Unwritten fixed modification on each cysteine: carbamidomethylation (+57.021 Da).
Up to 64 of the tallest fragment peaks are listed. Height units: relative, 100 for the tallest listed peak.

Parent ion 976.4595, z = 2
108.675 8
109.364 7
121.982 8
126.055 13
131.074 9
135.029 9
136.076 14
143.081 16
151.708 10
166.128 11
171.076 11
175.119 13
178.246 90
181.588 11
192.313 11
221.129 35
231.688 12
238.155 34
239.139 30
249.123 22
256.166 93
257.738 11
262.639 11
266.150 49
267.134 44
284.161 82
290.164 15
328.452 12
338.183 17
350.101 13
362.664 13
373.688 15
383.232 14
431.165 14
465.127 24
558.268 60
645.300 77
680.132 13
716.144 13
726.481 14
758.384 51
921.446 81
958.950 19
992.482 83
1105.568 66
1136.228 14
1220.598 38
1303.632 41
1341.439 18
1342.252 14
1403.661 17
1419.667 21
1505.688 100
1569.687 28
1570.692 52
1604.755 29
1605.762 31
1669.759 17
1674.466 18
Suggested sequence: [Acetyl]-QLVSDM[Oxidation]DLAYLSGYYR
Reliability: leaning, 70%
Also possible: n/a
Fragment annotation: 175.119 (y1), 338.183 (y2), 558.268 (y4), 645.300 (y5), 758.384 (y6), 921.446 (y7), 992.482 (y8), 1105.568 (y9), 1220.598 (y10), 1569.687 (y13), 171.076 (b1), 284.161 (b2), 383.232 (b3), 1303.632 (y11-CH4SO), 1505.688 (y13-CH4SO), 1604.755 (y14-CH4SO), 266.150 (b2-H2O), 267.134 (b2-NH3), 143.081 (a1), 256.166 (a2), 350.101 (SDM[Oxidation] internal), 465.127 (SDM[Oxidation]D internal), 136.076 (Y immonium), 1570.692 (y13 isotope), 1605.762 (y14-CH4SO isotope)

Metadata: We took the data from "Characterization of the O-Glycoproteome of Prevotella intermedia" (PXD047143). Derived from Prevotella intermedia ATCC 25611 = DSM 20706. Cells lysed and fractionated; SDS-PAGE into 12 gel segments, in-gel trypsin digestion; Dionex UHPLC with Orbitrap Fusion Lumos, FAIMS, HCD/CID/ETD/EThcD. Sample details: strain: ATCC 25611. Proteolysis: trypsin. Measurements were performed with Orbitrap Fusion Lumos as the instrument.